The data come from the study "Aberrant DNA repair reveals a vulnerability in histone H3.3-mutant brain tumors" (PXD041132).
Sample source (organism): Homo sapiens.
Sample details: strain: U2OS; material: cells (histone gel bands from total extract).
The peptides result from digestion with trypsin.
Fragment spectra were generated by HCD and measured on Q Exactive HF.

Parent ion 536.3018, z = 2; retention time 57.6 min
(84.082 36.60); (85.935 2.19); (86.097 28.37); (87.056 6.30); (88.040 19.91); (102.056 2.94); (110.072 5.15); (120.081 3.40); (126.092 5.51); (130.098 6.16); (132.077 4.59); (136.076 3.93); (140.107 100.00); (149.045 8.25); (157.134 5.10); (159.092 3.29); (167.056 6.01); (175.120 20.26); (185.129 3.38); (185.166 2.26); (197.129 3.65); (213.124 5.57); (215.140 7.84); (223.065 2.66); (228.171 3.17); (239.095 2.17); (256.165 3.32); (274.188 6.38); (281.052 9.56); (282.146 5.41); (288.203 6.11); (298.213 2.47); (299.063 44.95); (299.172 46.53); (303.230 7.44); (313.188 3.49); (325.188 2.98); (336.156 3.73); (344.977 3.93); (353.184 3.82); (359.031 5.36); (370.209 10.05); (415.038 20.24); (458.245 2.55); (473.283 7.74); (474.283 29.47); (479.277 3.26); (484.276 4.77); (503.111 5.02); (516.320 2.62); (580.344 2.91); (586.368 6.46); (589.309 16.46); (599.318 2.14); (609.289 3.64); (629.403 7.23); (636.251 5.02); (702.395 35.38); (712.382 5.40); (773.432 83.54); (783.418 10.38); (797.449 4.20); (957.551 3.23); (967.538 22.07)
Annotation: 175.120 = y1 | 288.203 = y2 | 474.283 = y3 | 589.309 = y4 | 702.395 = y5 | 773.432 = y6 | 957.551 = y7 | 479.277 = y7++ | 299.172 = b2 | 370.209 = b3 | 282.146 = b2-NH3 | 353.184 = b3-NH3 | 87.056 = a1 | 157.134 = internal-AL-CO | 185.129 = internal-AL | 228.171 = internal-K[Propionyl]A-CO | 256.165 = internal-K[Propionyl]A | 484.276 = internal-K[Propionyl]ALD | 86.097 = immonium L/I | 88.040 = immonium D | 159.092 = immonium W
Putative IDs:
1) NK[Propionyl]ALDWLR (0.90)
Mods: propionylation on K2; Elemental formula: C49H78N14O13; Precursor error: +1.6 ppm; Cleavages seen: 7 of 7; Taxon: Homo sapiens; Neutral mass: 1070.589 Da; Residues whose order the peaks leave open: none